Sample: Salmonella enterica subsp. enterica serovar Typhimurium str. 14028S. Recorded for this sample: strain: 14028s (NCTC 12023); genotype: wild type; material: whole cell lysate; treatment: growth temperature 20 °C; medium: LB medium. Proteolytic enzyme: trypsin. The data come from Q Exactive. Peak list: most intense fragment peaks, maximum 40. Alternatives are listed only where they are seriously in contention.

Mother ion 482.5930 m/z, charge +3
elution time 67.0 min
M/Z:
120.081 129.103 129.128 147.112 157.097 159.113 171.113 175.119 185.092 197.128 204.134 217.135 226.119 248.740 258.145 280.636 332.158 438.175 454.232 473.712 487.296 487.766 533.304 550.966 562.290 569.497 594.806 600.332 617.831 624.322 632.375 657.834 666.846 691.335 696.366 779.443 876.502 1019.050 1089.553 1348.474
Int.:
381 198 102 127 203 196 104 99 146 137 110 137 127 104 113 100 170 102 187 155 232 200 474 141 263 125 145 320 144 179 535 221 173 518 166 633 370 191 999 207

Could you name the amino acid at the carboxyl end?
It is lysine (K).

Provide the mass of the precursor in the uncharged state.
The calculation (m/z − 1.00728) × 3 returns 1444.757 Da.

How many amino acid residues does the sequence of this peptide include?
A total of 14 residues.

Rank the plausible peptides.
- IGSVN[Deamidated]GLLEGDRSK, almost certain

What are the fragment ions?
ion	m/z
y1-H2O	129.103
y1	147.112
b2	171.113
b3	258.145
b5-H2O	454.232
y9++	487.766
y5	562.290
y11++	594.806
y13-H2O++	657.834
y13++	666.846
y6	691.335
y10	1089.553

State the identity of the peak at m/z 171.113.
mz=171.113; ion=b2; description=the first 2 residues (IG), charge 1+

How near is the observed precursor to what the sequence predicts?
The mass error is +3.5 ppm, as the calculated m/z is 482.5913.

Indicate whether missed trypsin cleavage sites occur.
Missed after R12; count 1.